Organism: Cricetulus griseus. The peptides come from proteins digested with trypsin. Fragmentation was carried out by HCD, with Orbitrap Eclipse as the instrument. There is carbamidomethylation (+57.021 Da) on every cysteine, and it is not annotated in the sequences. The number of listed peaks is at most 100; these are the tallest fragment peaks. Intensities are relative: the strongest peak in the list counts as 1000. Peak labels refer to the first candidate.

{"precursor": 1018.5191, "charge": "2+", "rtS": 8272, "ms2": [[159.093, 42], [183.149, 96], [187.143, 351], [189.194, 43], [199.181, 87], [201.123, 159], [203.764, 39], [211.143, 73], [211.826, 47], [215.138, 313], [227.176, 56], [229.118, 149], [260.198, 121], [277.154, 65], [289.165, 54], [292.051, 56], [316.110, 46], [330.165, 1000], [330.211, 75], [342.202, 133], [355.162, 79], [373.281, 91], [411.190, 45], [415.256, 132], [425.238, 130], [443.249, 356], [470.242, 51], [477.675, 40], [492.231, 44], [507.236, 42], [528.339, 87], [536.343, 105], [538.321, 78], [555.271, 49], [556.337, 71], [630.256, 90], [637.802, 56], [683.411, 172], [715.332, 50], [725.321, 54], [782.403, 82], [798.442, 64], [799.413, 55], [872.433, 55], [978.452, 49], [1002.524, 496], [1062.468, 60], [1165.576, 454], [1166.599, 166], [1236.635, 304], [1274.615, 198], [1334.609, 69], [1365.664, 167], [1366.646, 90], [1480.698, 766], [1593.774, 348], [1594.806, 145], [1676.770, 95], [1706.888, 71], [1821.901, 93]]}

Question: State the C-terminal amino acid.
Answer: K, lysine.

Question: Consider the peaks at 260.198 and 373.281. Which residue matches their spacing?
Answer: The difference is 113.083, which corresponds to leucine or isoleucine (L/I), residue mass 113.084.

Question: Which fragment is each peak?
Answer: 260.198: y2 +LK; 373.281: y3 +I; 536.343: y4 +Y; 683.411: y5 +F; 798.442: y6 +D; 1002.524: y8 +GF; 1165.576: y9 +Y; 1236.635: y10 +A; 1365.664: y11 +E; 1480.698: y12 +D; 1593.774: y13 +I; 1706.888: y14 +L; 1821.901: y15 +D; 215.138: b2 +TL; 330.165: b3 +D; 443.249: b4 +L; 556.337: b5 +I; 425.238: b4-H2O; 538.321: b5-H2O; 782.403: b7-H2O; 187.143: a2; 415.256: a4; 528.339: a5; 199.181: int(LI-CO); 201.123: int(LD-CO); 227.176: int(LI); 229.118: int(LD); 277.154: int(YI); 342.202: int(LDL)

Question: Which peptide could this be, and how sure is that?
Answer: {"TLDLIDEAYGFDFYILK": "99%"}

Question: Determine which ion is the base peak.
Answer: The peak at m/z 330.165 is assigned to b3, which represents the first 3 residues (TLD), charge 1+.